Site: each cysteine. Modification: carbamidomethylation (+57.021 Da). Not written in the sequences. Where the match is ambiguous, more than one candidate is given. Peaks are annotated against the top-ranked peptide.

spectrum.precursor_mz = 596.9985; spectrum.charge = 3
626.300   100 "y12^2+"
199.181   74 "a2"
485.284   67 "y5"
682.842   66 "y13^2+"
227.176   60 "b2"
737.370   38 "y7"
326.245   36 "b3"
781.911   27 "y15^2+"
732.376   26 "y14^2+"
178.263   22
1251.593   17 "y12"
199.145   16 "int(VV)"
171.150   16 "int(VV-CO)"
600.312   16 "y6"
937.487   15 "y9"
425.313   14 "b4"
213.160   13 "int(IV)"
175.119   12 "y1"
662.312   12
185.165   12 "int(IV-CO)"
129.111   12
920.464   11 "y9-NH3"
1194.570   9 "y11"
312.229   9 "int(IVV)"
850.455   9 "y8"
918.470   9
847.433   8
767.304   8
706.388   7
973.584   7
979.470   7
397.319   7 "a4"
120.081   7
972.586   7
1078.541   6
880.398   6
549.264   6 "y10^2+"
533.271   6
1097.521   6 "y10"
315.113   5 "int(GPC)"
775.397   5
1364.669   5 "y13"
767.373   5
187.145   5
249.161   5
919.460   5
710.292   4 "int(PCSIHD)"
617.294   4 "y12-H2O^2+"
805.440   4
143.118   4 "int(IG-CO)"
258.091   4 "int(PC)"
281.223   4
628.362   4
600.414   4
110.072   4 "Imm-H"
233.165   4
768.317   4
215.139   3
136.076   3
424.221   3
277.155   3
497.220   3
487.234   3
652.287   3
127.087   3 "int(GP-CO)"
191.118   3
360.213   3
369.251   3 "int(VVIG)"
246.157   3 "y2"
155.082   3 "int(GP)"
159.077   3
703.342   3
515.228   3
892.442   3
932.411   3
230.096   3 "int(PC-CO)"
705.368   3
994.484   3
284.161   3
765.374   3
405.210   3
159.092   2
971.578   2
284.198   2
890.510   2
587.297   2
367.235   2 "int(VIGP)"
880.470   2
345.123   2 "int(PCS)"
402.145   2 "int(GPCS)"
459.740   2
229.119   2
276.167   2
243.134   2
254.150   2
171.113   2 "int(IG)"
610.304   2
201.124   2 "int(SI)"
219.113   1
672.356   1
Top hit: LIVVIGPCSIHDPAAAR [high]
Monoisotopic mass: 1787.9716 Da; Precursor error: +1.1 ppm; Share of listed intensity explained: 74%; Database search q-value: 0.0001; Source protein: Phospho-2-dehydro-3-deoxyheptonate aldolase (aroG, Q2K7N7); Taxon: Rhizobium etli; Measured neutral mass: 1787.974 Da; Order taken from the database: P13-A15

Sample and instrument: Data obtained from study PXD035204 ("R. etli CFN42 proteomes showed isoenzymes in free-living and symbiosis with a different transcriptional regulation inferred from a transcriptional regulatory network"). organism=Rhizobium etli CFN 42. Sample conditions: strain: CFN42; material: free-living cells; setting: free-living culture; time: 6 h growth; medium: minimal medium with ammonium chloride and succinate. Digestion was done with trypsin. Instrument: LTQ, HCD.